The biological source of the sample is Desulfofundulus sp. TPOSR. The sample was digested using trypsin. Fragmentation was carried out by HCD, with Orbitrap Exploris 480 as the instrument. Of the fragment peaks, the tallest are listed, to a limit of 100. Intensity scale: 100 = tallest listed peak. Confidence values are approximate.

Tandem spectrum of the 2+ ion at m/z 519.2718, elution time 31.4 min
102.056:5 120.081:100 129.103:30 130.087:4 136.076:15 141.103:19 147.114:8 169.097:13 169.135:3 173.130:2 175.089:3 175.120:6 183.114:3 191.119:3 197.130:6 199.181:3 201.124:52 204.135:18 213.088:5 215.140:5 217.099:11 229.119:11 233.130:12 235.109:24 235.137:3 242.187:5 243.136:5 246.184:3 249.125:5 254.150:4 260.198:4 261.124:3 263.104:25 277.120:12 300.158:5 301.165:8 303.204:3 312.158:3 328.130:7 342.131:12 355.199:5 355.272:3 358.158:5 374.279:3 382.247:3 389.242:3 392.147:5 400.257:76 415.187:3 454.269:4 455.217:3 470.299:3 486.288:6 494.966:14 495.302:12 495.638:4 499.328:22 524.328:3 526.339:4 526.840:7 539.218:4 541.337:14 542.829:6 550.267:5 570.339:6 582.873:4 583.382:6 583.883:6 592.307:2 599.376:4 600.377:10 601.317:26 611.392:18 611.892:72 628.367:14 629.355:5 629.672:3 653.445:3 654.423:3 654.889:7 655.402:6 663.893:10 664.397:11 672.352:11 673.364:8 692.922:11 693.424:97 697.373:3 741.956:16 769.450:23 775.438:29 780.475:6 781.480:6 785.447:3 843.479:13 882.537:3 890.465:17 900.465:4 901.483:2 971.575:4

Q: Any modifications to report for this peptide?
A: The answer is no.

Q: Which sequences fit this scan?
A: FDFEVPVGK, 0.99

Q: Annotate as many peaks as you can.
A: 102.06: E immonium | 120.08: F immonium | 129.10: y1-H2O | 130.09: y1-NH3 | 147.11: y1 | 204.14: y2 | 235.11: a2 | 254.15: int PVG | 263.10: b2 | 303.20: y3 | 382.25: y4-H2O | 392.15: int DFE | 400.26: y4 | 499.33: y5 | 539.22: b4 | 628.37: y6 | 775.44: y7 | 890.47: y8

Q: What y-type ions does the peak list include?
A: y1, y2, y3, y4, y5, y6, y7 and y8.

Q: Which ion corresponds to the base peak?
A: m/z 120.081, ion F immonium, the immonium ion of phenylalanine.

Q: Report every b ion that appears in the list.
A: b2 and b4.

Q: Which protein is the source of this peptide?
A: NADH-quinone oxidoreductase subunit D (nuoD, A0A1M6KVT4, Desulfofundulus thermosubterraneus), residues 240 to 248.